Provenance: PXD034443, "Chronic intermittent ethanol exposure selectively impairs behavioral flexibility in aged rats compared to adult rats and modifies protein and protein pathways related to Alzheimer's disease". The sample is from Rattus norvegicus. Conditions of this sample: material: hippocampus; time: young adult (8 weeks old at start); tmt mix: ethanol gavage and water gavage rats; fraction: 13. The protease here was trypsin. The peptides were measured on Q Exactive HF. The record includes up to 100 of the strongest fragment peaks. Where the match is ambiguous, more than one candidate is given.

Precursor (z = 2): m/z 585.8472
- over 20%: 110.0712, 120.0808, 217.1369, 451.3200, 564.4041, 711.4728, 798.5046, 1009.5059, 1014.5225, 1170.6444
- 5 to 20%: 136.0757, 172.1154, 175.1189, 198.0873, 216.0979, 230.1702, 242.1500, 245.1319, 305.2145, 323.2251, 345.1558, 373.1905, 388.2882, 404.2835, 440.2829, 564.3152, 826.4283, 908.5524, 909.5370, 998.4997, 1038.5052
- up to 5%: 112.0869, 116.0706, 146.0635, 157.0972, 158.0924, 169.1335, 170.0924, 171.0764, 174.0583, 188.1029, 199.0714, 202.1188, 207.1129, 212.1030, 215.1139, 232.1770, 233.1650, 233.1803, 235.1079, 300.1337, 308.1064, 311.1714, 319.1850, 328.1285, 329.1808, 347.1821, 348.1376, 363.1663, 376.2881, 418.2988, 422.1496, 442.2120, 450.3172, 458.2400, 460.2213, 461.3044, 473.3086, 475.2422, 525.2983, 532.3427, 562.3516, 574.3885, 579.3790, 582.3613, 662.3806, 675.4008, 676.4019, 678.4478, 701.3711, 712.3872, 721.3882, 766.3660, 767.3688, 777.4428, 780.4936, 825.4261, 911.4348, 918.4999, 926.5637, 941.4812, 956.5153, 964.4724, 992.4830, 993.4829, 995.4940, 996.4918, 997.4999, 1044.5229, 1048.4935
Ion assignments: 451.3200 = y1+ +K[+304.2071] | 564.4041 = y2+ +I | 711.4728 = y3+ +F | 798.5046 = y4+ +S | 926.5637 = y5+ +Q | 245.1319 = b2+ +ML | 373.1905 = b3+ +Q | 460.2213 = b4+ +S | 780.4936 = y4-H2O+ | 908.5524 = y5-H2O+ | 909.5370 = y5-NH3+ | 442.2120 = b4-H2O+ | 217.1369 = a2+ | 311.1714 = int(LQS-H2O) | 329.1808 = int(LQS) | 345.1558 = int(QSF-H2O) | 363.1663 = int(QSF) | 120.0808 = Imm-F | 305.2145 = intact tag
Matches:
1. MLQSFIK[+304.2071] - 0.98
Formula: C48[13C]7H92N10[15N]2O13S
Theoretical neutral mass: 1169.6803 Da
Mass error: -0.4 ppm
Share of listed intensity explained: 41%
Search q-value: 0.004
Neutral mass: 1169.680 Da
Stretches of unproven order: M1-L2